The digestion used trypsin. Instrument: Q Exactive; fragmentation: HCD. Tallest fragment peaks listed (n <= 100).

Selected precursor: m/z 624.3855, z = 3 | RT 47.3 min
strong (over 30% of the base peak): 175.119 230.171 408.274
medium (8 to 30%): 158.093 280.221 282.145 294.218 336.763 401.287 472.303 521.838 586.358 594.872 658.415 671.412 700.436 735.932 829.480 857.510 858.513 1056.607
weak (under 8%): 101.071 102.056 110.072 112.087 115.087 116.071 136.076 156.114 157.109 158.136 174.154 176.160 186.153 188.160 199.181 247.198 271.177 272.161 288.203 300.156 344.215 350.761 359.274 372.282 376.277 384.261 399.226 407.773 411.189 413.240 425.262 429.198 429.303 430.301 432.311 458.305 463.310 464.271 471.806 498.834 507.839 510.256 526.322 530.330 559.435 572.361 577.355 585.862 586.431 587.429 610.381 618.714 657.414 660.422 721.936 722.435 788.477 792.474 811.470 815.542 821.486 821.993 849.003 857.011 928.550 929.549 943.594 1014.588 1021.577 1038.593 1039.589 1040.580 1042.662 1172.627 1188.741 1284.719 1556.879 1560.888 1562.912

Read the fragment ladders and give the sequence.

Neutral precursor mass: 1870.135 Da, from m/z 624.3855 at charge 3+.

y-ion series, C-terminus onward, starting at 19.018 (water plus a proton):
y1 175.119: +156.101 = R
y2 288.203: +113.084 = L/I
y3 401.287: +113.084 = L/I
y4 530.330: +129.043 = E
y ion 700.436: +170.106 = a gap that fits A + V, or G + L/I (order open)
y ion 829.480: +129.044 = E
y ion 928.550: +99.070 = V
y ion 1056.607: +128.057 = Q
y ion 1284.719: +228.112 = a gap that fits D + L/I, or E + V, or M + P (order open)
Whole peptide (MH+) minus the last y ion: 586.42 = K(+229.16) with the terminal +229.16

For the b series, read from the N-terminus and start from a proton (1.007):
b1 587.429: +586.422 = K(+229.16) with the terminal +229.16
b3 815.542: +228.113 = a gap that fits D + L/I, or E + V, or M + P (order open)
b4 943.594: +128.052 = Q
b5 1042.662: +99.068 = V

From these steps alone: [+229.1629]-K[+229.1629]<gap 228.113>QVE<gap 170.106>ELLR. Each L may be isoleucine.

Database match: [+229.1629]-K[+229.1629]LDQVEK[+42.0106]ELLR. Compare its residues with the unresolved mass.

228.113 Da is LD, whose residues add up to 228.111.
170.106 Da is K[+42.0106], whose residues add up to 170.106.
The peptide's calculated mass is 1870.129 Da.

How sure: 90%
Fragment assignments: 175.119 -> y1+, 288.203 -> y2+, 401.287 -> y3+, 530.330 -> y4+, 700.436 -> y5+, 829.480 -> y6+, 928.550 -> y7+, 1056.607 -> y8+, 1284.719 -> y10+, 587.429 -> b1+, 294.218 -> b1++, 350.761 -> b2++, 815.542 -> b3+, 408.274 -> b3++, 943.594 -> b4+, 472.303 -> b4++, 1042.662 -> b5+, 521.838 -> b5++, 586.358 -> b6++, 671.412 -> b7++, 735.932 -> b8++, 792.474 -> b9++, 157.109 -> y1-H2O+, 158.093 -> y1-NH3+, 271.177 -> y2-NH3+, 384.261 -> y3-NH3+, 811.470 -> y6-H2O+, 1038.593 -> y8-H2O+, 1039.589 -> y8-NH3+, 577.355 -> b6-H2O++, 559.435 -> a1+, 618.714 -> parent-NH3+++, 272.161 -> EK[+42.0106]-CO internal, 282.145 -> EK[+42.0106]-H2O internal, 300.156 -> EK[+42.0106] internal, 399.226 -> VEK[+42.0106] internal, 411.189 -> EK[+42.0106]E-H2O internal, 413.240 -> K[+42.0106]EL internal, 429.198 -> EK[+42.0106]E internal, 526.322 -> K[+42.0106]ELL internal, 101.071 -> immonium Q, 102.056 -> immonium E, 112.087 -> immonium R-NH3, 230.171 -> cleaved tag, 929.549 -> y7+ iso1